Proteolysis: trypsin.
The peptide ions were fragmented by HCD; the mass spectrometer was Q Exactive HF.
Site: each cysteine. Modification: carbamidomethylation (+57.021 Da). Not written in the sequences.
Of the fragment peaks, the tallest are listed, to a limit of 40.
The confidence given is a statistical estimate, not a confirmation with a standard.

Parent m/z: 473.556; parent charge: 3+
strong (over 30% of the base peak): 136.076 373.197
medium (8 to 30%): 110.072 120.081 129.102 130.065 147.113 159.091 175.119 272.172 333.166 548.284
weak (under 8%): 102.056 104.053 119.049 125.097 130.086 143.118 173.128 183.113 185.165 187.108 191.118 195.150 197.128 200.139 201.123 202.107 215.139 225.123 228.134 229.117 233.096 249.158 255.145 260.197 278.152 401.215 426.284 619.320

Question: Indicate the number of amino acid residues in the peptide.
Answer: Its length is 11 residues.

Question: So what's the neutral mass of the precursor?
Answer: 1417.646 Da, calculated as (m/z − 1.00728) × 3.

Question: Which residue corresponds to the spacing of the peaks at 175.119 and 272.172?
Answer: The two peaks differ by 97.053; this matches proline (P), residue mass 97.053.

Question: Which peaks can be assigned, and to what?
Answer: 175.12 -> y1 +R, 272.17 -> y2 +P, 401.22 -> y3 +E, 548.28 -> y4 +F, 619.32 -> y5 +A, 255.15 -> y2-NH3, 102.06 -> a1, 104.05 -> imm(M), 110.07 -> imm(H), 120.08 -> imm(F), 159.09 -> imm(W)

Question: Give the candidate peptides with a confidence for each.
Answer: {"EM[+15.9949]HVTWAFEPR": 0.98}

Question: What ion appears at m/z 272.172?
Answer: Ion: y2. m/z: 272.172. Corresponds to the last 2 residues (PR), charge 1+.

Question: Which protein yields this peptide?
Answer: RRM domain-containing protein (tiar-2, Q9U2F5, Caenorhabditis elegans), residues 107 to 117.